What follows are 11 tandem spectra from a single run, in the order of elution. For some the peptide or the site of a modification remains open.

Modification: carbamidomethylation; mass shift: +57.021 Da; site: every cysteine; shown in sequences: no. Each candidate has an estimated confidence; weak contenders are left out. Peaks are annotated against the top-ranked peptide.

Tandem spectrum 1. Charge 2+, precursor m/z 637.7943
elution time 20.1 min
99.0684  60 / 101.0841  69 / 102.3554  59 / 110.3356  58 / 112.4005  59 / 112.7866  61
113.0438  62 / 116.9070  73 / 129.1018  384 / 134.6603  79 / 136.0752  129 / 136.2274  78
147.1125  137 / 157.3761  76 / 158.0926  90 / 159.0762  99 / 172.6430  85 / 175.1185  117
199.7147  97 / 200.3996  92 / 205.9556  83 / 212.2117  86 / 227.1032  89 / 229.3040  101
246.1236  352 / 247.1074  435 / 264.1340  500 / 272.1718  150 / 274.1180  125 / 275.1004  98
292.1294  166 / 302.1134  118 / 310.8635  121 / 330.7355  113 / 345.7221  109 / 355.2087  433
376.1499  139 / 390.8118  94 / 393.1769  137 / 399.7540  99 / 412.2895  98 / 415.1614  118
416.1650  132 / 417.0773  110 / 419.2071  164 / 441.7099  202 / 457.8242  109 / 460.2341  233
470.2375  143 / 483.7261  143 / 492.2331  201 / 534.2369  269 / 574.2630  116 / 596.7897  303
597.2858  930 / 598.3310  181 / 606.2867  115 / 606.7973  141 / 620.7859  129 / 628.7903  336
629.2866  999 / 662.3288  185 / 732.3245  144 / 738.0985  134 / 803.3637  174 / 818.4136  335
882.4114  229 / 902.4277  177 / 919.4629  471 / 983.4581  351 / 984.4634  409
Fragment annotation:
  175.1185 y1 +R
  272.1718 y2 +P
  419.2071 y3 +M(ox)
  534.2369 y4 +D
  662.3288 y5 +K
  882.4114 y7 +GY
  441.7099 y7++
  983.4581 y8 +T
  492.2331 y8++
  292.1294 b2 +QY
  393.1769 b3 +T
  158.0926 y1-NH3
  355.2087 y3-CH4SO
  470.2375 y4-CH4SO
  598.3310 y5-CH4SO
  818.4136 y7-CH4SO
  919.4629 y8-CH4SO
  460.2341 y8-CH4SO++
  483.7261 y8-NH3++
  274.1180 b2-H2O
  275.1004 b2-NH3
  376.1499 b3-NH3
  264.1340 a2
  628.7903 precursor-H2O++
  629.2866 precursor-NH3++
  136.0752 immonium Y
  984.4634 y8 M+1
ID: QYTGYKDM(ox)PR (confident)
Share of listed intensity explained: 52% | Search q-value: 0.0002 | Residues the ladder does not order: Q1-Y2, G4-Y5

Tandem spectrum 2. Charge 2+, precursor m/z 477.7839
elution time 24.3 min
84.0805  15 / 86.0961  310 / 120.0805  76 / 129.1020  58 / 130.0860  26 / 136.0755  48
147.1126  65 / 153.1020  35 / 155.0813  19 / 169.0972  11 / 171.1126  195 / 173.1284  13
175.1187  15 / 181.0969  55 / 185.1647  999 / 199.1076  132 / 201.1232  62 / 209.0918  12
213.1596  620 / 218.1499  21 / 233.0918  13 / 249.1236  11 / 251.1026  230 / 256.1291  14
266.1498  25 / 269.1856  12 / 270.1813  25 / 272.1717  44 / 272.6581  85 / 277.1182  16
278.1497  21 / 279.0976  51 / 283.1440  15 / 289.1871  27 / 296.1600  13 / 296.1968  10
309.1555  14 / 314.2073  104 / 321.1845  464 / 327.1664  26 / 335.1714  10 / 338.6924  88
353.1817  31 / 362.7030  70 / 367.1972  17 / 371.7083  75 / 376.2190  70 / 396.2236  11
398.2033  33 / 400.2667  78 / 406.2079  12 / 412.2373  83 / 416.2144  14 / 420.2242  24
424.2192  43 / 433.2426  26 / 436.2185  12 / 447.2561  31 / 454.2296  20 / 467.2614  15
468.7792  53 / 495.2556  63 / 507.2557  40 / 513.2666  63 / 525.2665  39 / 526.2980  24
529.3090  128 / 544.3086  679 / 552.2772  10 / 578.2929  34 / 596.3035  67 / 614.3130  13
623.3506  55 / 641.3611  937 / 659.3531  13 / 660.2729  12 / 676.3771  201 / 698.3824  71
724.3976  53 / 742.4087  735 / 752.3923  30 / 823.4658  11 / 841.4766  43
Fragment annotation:
  147.1126 y1 +K
  218.1499 y2 +A
  289.1871 y3 +A
  376.2190 y4 +S
  447.2561 y5 +A
  544.3086 y6 +P
  272.6581 y6++
  641.3611 y7 +P
  321.1845 y7++
  742.4087 y8 +T
  371.7083 y8++
  841.4766 y9 +V
  213.1596 b2 +LV
  314.2073 b3 +T
  129.1020 y1-H2O
  130.0860 y1-NH3
  201.1232 y2-NH3
  526.2980 y6-H2O
  623.3506 y7-H2O
  724.3976 y8-H2O
  362.7030 y8-H2O++
  823.4658 y9-H2O
  412.2373 y9-H2O++
  296.1968 b3-H2O
  185.1647 a2
  468.7792 precursor-H2O++
  169.0972 int. PA
  171.1126 int. TP-CO
  181.0969 int. TP-H2O
  199.1076 int. TP
  256.1291 int. PAS
  266.1498 int. PPA
  278.1497 int. TPP-H2O
  296.1600 int. TPP
  327.1664 int. PASA
  353.1817 int. PPAS
  367.1972 int. TPPA
  398.2033 int. PASAA
  424.2192 int. PPASA
  495.2556 int. PPASAA
  84.0805 immonium K-NH3
  86.0961 immonium L/I
ID: LVTPPASAAK (confident)
Share of listed intensity explained: 79% | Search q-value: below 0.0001 | Residues the ladder does not order: none

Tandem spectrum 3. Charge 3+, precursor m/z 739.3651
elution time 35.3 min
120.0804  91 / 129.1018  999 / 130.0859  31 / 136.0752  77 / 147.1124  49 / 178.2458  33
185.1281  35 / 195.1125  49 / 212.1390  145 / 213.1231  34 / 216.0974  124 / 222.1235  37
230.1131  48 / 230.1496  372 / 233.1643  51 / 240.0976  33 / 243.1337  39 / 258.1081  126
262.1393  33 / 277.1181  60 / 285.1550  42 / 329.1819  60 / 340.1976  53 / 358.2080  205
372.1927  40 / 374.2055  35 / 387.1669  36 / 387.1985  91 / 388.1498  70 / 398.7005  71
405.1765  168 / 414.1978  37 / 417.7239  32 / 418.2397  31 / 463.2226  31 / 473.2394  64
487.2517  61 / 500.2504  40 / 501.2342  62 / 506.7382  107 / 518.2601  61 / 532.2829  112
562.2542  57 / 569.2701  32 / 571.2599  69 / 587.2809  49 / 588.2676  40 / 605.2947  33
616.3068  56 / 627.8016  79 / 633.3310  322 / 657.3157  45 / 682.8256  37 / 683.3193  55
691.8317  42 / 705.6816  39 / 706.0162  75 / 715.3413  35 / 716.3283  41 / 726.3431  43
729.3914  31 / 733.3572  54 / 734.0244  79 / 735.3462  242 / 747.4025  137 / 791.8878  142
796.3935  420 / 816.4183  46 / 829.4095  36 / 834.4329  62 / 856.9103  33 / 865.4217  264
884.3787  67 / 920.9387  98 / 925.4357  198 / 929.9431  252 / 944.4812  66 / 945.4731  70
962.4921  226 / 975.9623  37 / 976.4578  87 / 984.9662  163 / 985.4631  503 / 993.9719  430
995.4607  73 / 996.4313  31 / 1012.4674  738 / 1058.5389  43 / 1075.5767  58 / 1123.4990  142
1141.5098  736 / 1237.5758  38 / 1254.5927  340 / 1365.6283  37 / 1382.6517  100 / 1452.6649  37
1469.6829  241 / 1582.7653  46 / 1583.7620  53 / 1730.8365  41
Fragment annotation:
  147.1124 y1 +K
  262.1393 y2 +D
  418.2397 y3 +R
  532.2829 y4 +N
  633.3310 y5 +T
  796.3935 y6 +Y
  398.7005 y6++
  925.4357 y7 +E
  463.2226 y7++
  1012.4674 y8 +S
  506.7382 y8++
  1141.5098 y9 +E
  571.2599 y9++
  1254.5927 y10 +I
  627.8016 y10++
  1382.6517 y11 +Q
  691.8317 y11++
  1469.6829 y12 +S
  735.3462 y12++
  1582.7653 y13 +L
  791.8878 y13++
  865.4217 y14++ +F
  929.9431 y15++ +E
  993.9719 y16++ +Q
  705.6816 y17+++ +K
  230.1496 b2 +TK
  358.2080 b3 +Q
  487.2517 b4 +E
  747.4025 b6 +FL
  374.2055 b6++
  834.4329 b7 +S
  417.7239 b7++
  962.4921 b8 +Q
  1075.5767 b9 +I
  1583.7620 b13
  129.1018 y1-H2O
  130.0859 y1-NH3
  1123.4990 y9-H2O
  562.2542 y9-H2O++
  1237.5758 y10-NH3
  1365.6283 y11-NH3
  682.8256 y11-H2O++
  683.3193 y11-NH3++
  1452.6649 y12-NH3
  726.3431 y12-H2O++
  856.9103 y14-NH3++
  920.9387 y15-H2O++
  984.9662 y16-H2O++
  985.4631 y16-NH3++
  212.1390 b2-H2O
  213.1231 b2-NH3
  340.1976 b3-H2O
  616.3068 b5-H2O
  729.3914 b6-H2O
  816.4183 b7-H2O
  944.4812 b8-H2O
  945.4731 b8-NH3
  473.2394 b8-NH3++
  733.3572 precursor-H2O+++
  216.0974 int. SQ
  230.1131 int. QE-CO
  240.0976 int. QE-H2O
  243.1337 int. IE
  258.1081 int. QE
  277.1181 int. EF
  329.1819 int. LSQ
  387.1669 int. QEF-H2O
  405.1765 int. QEF
  518.2601 int. QEFL
  120.0804 immonium F
  136.0752 immonium Y
  706.0162 y17+++ M+1
ID: TKQEFLSQIESEYTNRDK (confident)
Share of listed intensity explained: 88% | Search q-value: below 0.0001 | Residues the ladder does not order: none

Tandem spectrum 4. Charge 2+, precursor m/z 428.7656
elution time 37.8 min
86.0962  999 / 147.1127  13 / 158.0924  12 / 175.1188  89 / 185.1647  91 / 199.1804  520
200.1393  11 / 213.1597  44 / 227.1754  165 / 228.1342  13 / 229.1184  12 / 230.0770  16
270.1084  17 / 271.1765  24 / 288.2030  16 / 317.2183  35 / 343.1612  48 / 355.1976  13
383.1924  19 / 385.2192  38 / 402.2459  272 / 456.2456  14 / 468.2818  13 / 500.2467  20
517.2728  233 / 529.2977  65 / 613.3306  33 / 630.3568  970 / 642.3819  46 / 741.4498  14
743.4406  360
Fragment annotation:
  175.1188 y1 +R
  288.2030 y2 +L
  402.2459 y3 +N
  517.2728 y4 +D
  630.3568 y5 +L
  743.4406 y6 +L
  227.1754 b2 +IL
  158.0924 y1-NH3
  271.1765 y2-NH3
  385.2192 y3-NH3
  500.2467 y4-NH3
  613.3306 y5-NH3
  199.1804 a2
  200.1393 int. NL-CO
  228.1342 int. NL
  229.1184 int. LD
  230.0770 int. DN
  343.1612 int. LDN
  456.2456 int. LLDN
  86.0962 immonium L/I
ID: ILLDNLR (tentative); alternatively ILIDNIR (tentative)
The I/L forms fit the peaks equally well.
Further peaks fit a co-eluting peptide: IVLPDGLK (2+, m/z 427.77): y1 147.1127, b2 213.1597, y3 317.2183, y5 529.2977, y6 642.3819, y7 741.4498

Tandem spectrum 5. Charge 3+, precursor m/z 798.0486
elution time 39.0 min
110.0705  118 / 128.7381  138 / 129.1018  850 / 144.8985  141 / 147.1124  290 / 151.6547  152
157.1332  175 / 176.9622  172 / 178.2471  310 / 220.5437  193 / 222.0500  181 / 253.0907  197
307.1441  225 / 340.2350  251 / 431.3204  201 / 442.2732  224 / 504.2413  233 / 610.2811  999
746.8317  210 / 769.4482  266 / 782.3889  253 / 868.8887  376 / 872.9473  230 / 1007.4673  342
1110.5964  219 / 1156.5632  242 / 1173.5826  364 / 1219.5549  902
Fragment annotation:
  147.1124 y1 +K
  307.1441 y2 +C
  1007.4673 y9
  504.2413 y9++
  1219.5549 y11 +PD
  610.2811 y11++
  746.8317 y14++ +ASD
  868.8887 y16++ +LM
  769.4482 b7
  1173.5826 b11
  129.1018 y1-H2O
  1156.5632 b11-NH3
ID: KLDADILMASDPDADRVGMACK (fairly confident)
Share of listed intensity explained: 63% | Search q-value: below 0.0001 | Residues the ladder does not order: K1-I6, A9-D11, P12-D13, A14-A20

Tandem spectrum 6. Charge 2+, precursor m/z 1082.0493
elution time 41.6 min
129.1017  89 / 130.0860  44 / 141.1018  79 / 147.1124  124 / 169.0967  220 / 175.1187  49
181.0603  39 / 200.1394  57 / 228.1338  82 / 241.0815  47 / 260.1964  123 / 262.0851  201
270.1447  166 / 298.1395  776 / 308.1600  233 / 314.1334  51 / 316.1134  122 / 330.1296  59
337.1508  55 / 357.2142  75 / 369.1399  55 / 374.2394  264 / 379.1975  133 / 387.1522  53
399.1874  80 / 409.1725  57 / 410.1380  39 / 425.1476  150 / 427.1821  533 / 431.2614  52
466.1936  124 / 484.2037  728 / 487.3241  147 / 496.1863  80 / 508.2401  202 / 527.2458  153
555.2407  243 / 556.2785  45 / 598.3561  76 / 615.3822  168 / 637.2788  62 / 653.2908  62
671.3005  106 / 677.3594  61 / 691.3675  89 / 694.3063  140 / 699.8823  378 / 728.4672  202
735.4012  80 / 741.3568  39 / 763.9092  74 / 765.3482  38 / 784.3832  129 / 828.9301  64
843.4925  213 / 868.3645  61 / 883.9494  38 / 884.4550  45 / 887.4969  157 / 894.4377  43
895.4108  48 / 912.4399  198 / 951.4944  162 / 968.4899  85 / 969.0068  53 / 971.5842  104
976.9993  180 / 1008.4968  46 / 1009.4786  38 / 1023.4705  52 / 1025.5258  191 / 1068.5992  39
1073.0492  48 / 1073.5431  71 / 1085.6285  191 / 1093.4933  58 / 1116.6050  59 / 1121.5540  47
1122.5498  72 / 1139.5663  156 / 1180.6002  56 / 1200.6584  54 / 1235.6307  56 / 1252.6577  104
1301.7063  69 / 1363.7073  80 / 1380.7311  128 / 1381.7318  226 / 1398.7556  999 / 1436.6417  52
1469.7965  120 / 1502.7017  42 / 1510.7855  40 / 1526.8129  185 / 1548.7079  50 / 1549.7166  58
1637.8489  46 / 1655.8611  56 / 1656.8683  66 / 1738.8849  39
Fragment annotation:
  147.1124 y1 +K
  260.1964 y2 +L
  374.2394 y3 +N
  487.3241 y4 +L
  615.3822 y5 +Q
  728.4672 y6 +I
  843.4925 y7 +D
  971.5842 y8 +K
  1085.6285 y9 +N
  1200.6584 y10 +D
  1301.7063 y11 +T
  1398.7556 y12 +P
  699.8823 y12++
  1469.7965 y13 +A
  735.4012 y13++
  1526.8129 y14 +G
  763.9092 y14++
  1655.8611 y15 +E
  976.9993 y18++ +PAE
  308.1600 b3 +(pyro)-QVP
  379.1975 b4 +A
  508.2401 b5 +E
  637.2788 b6 +E
  694.3063 b7 +G
  765.3482 b8 +A
  1548.7079 b15
  129.1017 y1-H2O
  130.0860 y1-NH3
  357.2142 y3-NH3
  598.3561 y5-NH3
  1068.5992 y9-NH3
  1381.7318 y12-NH3
  691.3675 y12-NH3++
  1637.8489 y15-H2O
  883.9494 y16-H2O++
  968.4899 y18-NH3++
  1073.0492 precursor-H2O++
  1073.5431 precursor-NH3++
  141.1018 int. PA-CO
  169.0967 int. PA
  200.1394 int. LN-CO
  228.1338 int. LN
  270.1447 int. APT
  298.1395 int. PAE
  314.1334 int. PTD
  316.1134 int. EEG
  330.1296 int. AEE
  387.1522 int. AEEG
  427.1821 int. PAEE
  484.2037 int. PAEEG
  555.2407 int. PAEEGA
  671.3005 int. PTDNKD
  884.4550 y16-H2O++ M+1
  1549.7166 b15 M+1
  1656.8683 y15 M+1
ID: (pyro)-QVPAEEGAPTDNKDIQLNLK (confident)
Share of listed intensity explained: 71% | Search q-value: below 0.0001 | Residues the ladder does not order: Q1-V2

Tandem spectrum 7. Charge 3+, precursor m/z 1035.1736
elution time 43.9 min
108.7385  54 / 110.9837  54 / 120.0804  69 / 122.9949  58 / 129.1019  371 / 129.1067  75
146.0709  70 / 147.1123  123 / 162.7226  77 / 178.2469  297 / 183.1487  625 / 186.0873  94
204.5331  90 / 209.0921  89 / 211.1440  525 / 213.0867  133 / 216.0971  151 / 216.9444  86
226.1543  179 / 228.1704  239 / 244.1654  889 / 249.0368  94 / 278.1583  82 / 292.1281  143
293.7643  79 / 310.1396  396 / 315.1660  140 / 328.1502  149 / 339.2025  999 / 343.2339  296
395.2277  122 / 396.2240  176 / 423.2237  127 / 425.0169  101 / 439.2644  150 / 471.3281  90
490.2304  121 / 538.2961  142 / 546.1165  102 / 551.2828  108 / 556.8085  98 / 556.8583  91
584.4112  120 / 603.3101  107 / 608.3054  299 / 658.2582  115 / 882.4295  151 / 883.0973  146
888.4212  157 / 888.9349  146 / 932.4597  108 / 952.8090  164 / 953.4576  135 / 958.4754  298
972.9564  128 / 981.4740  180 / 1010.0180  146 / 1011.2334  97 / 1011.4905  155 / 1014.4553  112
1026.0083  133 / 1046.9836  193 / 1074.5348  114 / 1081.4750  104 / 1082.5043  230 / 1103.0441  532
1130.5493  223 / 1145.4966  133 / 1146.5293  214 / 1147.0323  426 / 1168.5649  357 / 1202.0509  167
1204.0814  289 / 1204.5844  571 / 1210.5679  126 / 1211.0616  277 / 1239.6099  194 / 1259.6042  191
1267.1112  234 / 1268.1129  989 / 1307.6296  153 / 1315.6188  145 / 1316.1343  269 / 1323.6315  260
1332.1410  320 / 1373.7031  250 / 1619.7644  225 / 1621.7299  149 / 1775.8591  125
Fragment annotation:
  147.1123 y1 +K
  244.1654 y2 +P
  343.2339 y3 +V
  471.3281 y4 +K
  584.4112 y5 +L
  1373.7031 y11
  1010.0180 y17++
  1074.5348 y18++ +E
  1103.0441 y19++ +G
  1168.5649 y20++ +M
  1204.0814 y21++ +A
  1239.6099 y22++ +A
  1268.1129 y23++ +G
  1332.1410 y24++ +Q
  958.4754 y26+++ +PL
  328.1502 b3 +ETP
  129.1019 y1-H2O
  226.1543 y2-H2O
  1259.6042 y23-NH3++
  1323.6315 y24-NH3++
  213.0867 b2-H2O
  310.1396 b3-H2O
  423.2237 b4-H2O
  551.2828 b5-H2O
  608.3054 b6-H2O
  339.2025 int. PLQ
  396.2240 int. PLQG
  490.2304 int. VFEN
  538.2961 int. PLQGAA
  120.0804 immonium F
  1204.5844 y21++ M+1
ID: ETPLQGAAMGEGVFENVNKEECELKVPK (confident)
Share of listed intensity explained: 50% | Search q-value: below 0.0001 | Residues the ladder does not order: E1-T2, G12-V17, N18-E23

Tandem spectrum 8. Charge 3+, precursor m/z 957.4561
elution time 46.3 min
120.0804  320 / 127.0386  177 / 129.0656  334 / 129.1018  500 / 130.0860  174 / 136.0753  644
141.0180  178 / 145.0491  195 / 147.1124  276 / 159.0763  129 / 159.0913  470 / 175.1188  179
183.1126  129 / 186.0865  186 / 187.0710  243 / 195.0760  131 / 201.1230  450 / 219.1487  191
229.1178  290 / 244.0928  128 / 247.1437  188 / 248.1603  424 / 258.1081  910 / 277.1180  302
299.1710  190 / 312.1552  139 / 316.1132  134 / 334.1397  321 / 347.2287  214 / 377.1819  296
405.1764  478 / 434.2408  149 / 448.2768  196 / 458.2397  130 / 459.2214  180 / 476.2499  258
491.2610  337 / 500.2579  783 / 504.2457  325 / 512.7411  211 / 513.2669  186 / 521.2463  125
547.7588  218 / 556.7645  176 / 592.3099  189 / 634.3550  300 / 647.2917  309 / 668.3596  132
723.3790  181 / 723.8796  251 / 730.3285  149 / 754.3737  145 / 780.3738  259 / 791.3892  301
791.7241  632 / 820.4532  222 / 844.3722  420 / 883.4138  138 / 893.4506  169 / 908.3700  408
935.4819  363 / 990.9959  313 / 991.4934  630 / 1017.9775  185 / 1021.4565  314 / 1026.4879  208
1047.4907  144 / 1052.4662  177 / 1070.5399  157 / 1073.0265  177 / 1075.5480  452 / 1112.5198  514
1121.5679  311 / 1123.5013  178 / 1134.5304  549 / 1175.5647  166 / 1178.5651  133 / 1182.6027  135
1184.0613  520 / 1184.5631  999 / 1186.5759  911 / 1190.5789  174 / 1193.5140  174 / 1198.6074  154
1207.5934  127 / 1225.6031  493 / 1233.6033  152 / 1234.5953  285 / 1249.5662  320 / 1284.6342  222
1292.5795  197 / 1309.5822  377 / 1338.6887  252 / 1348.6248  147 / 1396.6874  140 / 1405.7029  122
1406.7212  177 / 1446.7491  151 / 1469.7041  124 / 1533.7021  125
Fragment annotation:
  147.1124 y1 +K
  248.1603 y2 +T
  434.2408 y3 +W
  491.2610 y4 +G
  592.3099 y5 +T
  1075.5480 y10
  1190.5789 y11 +D
  723.3790 y13++ +VR
  1134.5304 y20++
  1184.0613 y21++ +V
  1233.6033 y22++ +V
  129.0656 b2 +AG
  258.1081 b3 +E
  405.1764 b4 +F
  504.2457 b5 +V
  129.1018 y1-H2O
  130.0860 y1-NH3
  1017.9775 y18-NH3++
  1292.5795 b12-H2O
  377.1819 a4
  476.2499 a5
  334.1397 int. GEF
  458.2397 int. LTGW
  120.0804 immonium F
  159.0913 immonium W
  723.8796 y13++ M+1
  1184.5631 y21++ M+1
ID: AGEFVVTDENFTDVRDAQGNLTGWTK (confident)
Share of listed intensity explained: 34% | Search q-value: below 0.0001 | Residues the ladder does not order: A1-G2, T7-D13, V14-R15, A17-L21
Further peaks fit a co-eluting peptide: DAENKPVEGTAILGQVDILNM(ox)M(ox)PNNR (3+, m/z 957.80): y1 175.1188, b2 187.0710, b3 316.1132, y4 500.2579, y5 647.2917, b7 754.3737, b8 883.4138, y7 908.3700, y8 1021.4565, b11 1112.5198, b12 1225.6031, y10 1249.5662, b13 1338.6887

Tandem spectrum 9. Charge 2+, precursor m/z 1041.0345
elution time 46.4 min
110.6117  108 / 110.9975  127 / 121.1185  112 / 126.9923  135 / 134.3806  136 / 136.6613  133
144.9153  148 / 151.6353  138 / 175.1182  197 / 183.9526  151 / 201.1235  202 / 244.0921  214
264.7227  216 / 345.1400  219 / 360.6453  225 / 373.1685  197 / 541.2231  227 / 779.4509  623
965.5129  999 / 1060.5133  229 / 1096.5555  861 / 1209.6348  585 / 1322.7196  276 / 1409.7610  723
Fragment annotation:
  175.1182 y1 +R
  779.4509 y7
  965.5129 y9 +GE
  1096.5555 y10 +M
  1209.6348 y11 +L
  1322.7196 y12 +L
  1409.7610 y13 +S
  541.2231 b5-H2O
  201.1235 a2
  244.0921 int. EN
ID: EVENSLSLLMGEPVHSIAR (fairly confident)
Share of listed intensity explained: 68% | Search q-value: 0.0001 | Residues the ladder does not order: E1-L6, G11-E12, P13-A18

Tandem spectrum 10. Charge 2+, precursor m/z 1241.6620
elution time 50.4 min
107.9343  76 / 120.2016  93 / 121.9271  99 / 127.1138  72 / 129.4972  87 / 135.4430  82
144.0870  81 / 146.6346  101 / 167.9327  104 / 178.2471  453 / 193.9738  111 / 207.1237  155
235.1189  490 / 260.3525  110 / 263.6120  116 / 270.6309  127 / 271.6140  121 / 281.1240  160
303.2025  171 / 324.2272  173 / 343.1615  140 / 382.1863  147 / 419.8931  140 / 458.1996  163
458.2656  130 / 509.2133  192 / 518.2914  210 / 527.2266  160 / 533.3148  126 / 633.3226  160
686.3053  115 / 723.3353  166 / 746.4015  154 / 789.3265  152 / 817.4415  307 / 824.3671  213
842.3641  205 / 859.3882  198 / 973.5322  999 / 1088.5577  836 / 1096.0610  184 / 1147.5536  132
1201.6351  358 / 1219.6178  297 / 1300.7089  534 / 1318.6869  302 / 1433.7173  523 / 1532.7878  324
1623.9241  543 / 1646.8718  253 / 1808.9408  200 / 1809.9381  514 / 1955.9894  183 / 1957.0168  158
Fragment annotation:
  303.2025 y3 +GVK
  518.2914 y5 +NT
  633.3226 y6 +D
  746.4015 y7 +L
  817.4415 y8 +A
  973.5322 y10 +GV
  1088.5577 y11 +D
  1201.6351 y12 +I
  1300.7089 y13 +V
  1623.9241 y16 +PLI
  859.3882 b10
  842.3641 b10-NH3
  324.2272 int. PLI
  343.1615 int. LDN
ID: GGSSLNASNAPLIVIDGVALDNTGVK (fairly confident)
Share of listed intensity explained: 40% | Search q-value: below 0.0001 | Residues the ladder does not order: G1-A10, P11-I13, G17-V18, N22-T23, G24-K26
Further peaks fit a co-eluting peptide: EYPHFYLVDVTGLNAEATSSLR (2+, m/z 1241.61): b4 527.2266, y12 1219.6178, y13 1318.6869, y14 1433.7173, y15 1532.7878, y17 1808.9408

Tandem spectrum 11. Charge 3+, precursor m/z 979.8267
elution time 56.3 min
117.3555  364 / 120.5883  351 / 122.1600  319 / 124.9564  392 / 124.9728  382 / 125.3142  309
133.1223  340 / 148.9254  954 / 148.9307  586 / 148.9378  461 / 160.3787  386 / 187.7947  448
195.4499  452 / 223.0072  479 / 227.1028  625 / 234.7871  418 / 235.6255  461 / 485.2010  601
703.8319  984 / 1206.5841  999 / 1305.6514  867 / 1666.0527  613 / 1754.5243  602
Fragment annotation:
  1206.5841 y12
  1305.6514 y13 +V
  485.2010 b4
  703.8319 b12++
ID: (pyro)-QFPELLEHKGEDLIVTDGTTLLGADDK (tentative)

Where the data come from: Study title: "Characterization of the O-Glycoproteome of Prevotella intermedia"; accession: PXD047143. Species sampled: Prevotella intermedia ATCC 25611 = DSM 20706. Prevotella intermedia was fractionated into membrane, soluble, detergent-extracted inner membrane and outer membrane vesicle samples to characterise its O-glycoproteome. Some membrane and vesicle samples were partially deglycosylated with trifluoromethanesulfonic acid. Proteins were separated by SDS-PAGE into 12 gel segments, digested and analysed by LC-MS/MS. Experimental condition: strain: ATCC 25611. The peptides come from proteins digested with trypsin. Note that the instrument was Orbitrap Fusion Lumos.